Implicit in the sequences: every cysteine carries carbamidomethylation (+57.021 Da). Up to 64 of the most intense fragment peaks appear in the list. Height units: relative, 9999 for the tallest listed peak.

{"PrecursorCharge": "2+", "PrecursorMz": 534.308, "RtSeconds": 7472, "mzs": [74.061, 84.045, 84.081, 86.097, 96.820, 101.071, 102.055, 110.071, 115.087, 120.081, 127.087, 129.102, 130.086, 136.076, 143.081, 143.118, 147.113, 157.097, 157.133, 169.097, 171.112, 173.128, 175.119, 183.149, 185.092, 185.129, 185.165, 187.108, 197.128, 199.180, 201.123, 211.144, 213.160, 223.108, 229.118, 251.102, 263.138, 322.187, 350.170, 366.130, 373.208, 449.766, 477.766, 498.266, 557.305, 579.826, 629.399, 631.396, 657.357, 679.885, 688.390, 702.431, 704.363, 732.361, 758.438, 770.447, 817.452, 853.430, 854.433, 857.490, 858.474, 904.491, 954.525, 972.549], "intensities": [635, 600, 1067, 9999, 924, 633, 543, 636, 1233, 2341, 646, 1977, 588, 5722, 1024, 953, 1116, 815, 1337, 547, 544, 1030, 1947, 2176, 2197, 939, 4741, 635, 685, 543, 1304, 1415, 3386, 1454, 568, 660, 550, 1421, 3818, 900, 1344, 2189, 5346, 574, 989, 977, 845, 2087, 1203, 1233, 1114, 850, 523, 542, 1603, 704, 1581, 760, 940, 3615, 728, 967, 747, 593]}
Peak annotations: 147.113 = y1+ +K, 373.208 = y3+ +PE, 657.357 = y6+ +GNL, 770.447 = y7+ +L, 954.525 = y9+ +PS, 477.766 = y9++, 211.144 = b2+ +LP, 129.102 = y1-H2O+, 130.086 = y1-NH3+, 183.149 = a2+, 84.045 = immonium E-H2O, 84.081 = immonium K-NH3, 86.097 = immonium L/I, 102.055 = immonium E
Matches:
#1 LPSLGNLPEK (confidence 0.99)
Chemical formula: C48H82N12O15
Calculated monoisotopic mass: 1066.6023 Da
Explained intensity: 30%
Bond coverage: 6 of 9
Order not shown by the fragments: G5-L7, P8-E9

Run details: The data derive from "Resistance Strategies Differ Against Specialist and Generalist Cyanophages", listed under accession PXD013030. Conditions of this sample: organism: Synechococcus; treatment: cyanophage infection. The digest was prepared with trypsin. The fragmentation method was HCD, and the measurements were made on Q Exactive.